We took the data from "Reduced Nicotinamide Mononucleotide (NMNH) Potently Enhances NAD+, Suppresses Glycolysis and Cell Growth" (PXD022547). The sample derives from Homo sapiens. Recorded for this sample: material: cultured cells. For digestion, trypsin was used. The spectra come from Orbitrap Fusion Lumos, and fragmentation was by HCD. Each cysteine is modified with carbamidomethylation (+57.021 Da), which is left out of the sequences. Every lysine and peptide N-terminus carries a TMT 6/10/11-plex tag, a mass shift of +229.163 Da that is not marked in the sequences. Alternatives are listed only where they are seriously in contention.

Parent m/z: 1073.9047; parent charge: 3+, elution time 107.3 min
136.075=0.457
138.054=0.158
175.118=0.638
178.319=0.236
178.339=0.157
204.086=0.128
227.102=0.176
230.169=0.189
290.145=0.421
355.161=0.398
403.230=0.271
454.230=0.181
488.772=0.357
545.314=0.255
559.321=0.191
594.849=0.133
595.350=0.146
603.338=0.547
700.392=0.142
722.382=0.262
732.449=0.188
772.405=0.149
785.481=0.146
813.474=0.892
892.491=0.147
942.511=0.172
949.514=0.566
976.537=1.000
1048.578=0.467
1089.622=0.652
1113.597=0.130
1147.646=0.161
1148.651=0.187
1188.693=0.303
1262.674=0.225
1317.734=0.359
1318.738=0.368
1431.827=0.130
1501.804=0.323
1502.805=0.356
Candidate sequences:
* LMEPIYLVEIQCPEQVVGGIYGVLN(deam)R, 99%
Modifications: deamidation on N25; Molecular formula: C143[13C]4H236N33[15N]O42S2; Calculated mass: 3218.6922 Da; Precursor error: +0.0 ppm; Matched intensity: 79%; Bonds covered: 17 of 25; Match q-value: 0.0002; Protein's organism: Homo sapiens; Observed mass: 3218.692 Da; Order not shown by the fragments: L1-E3, I10-C12, P13-Q15, G19-I20, G22-V23
Identified fragments:
- Imm-Y, 136.075
- y1, 175.118
- internal-EP, 227.102
- intact tag, 230.169
- y2, 290.145
- internal-PEQ, 355.161
- y3, 403.230
- internal-PEQV, 454.230
- y5, 559.321
- b3, 603.338
- b4, 700.392
- y6, 722.382
- a5, 785.481
- b5, 813.474
- y8, 892.491
- y9, 949.514
- b6, 976.537
- y10, 1048.578
- b7, 1089.622
- y11, 1147.646
- y11+i, 1148.651
- b8, 1188.693
- b9, 1317.734
- b9+i, 1318.738
- y14, 1501.804
- y14+i, 1502.805